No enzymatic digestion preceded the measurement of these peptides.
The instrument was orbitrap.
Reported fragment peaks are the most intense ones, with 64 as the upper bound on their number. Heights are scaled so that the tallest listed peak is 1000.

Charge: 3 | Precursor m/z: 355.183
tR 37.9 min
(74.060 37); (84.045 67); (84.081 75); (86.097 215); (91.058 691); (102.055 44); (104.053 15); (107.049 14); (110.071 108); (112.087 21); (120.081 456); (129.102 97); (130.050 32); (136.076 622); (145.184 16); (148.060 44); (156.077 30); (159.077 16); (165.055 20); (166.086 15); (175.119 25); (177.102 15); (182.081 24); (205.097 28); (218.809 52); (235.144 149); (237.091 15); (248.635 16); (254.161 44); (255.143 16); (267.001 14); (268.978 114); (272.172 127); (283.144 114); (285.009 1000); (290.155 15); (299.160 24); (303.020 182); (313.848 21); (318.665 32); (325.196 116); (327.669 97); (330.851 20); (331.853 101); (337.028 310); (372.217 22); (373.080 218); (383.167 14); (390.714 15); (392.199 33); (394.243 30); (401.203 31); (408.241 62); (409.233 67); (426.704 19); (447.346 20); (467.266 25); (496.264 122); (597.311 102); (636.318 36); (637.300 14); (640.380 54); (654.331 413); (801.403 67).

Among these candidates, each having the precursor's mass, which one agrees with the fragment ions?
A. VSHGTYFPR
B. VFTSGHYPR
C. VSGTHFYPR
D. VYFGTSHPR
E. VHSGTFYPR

Option D: VYFGTSHPR.

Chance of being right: 99%
Interpreted peaks:
m/z 74.06: imm(T)
m/z 110.07: imm(H)
m/z 112.09: imm(R-17)
m/z 120.08: imm(F)
m/z 136.08: imm(Y)
m/z 175.12: y1
m/z 235.14: a2
m/z 248.64: y4^2
m/z 254.16: y2-18
m/z 255.14: y2-17
m/z 272.17: y2
m/z 290.16: y5-18^2
m/z 299.16: y5^2
m/z 318.67: y6-18^2
m/z 327.67: y6^2
m/z 383.17: internal-GTSH
m/z 392.20: b3-18
m/z 401.20: y7^2
m/z 409.23: y3
m/z 496.26: y4
m/z 597.31: y5
m/z 636.32: y6-18
m/z 637.30: b6-18
m/z 654.33: y6
m/z 801.40: y7